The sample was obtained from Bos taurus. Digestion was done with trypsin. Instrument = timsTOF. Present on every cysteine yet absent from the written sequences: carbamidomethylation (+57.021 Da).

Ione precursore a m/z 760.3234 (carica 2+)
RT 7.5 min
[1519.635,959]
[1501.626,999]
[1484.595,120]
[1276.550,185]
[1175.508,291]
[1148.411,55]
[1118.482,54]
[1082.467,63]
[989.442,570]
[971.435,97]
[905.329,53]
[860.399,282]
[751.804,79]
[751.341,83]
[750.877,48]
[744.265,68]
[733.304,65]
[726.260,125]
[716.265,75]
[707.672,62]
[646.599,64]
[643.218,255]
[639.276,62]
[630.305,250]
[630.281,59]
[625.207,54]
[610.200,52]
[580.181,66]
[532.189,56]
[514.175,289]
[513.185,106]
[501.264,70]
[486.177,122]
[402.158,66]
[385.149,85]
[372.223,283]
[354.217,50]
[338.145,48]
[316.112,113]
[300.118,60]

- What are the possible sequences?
  QDTGEETEEEPQK, very high

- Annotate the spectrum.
    372.223 y3
  501.264 y4
  630.305 y5
  860.399 y7
  989.442 y8
  1118.482 y9
  1175.508 y10
  1276.550 y11
  402.158 b4
  1148.411 b10
  971.435 y8-H2O
  513.185 b5-H2O
  514.175 b5-NH3
  643.218 b6-NH3
  744.265 b7-NH3
  751.804 parent-NH3 2+
  1519.635 parent
  316.112 internal GEE

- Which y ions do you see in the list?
  y3, y4, y5, y7, y8, y9, y10 and y11.

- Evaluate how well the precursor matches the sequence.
  theoretical_mz=760.3234; error=0.0 ppm.

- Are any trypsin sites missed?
  Missed cleavages: none.

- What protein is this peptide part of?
  Protein 4.1 (EPB41L2, A0A3Q1LWK1), residues 878 to 890.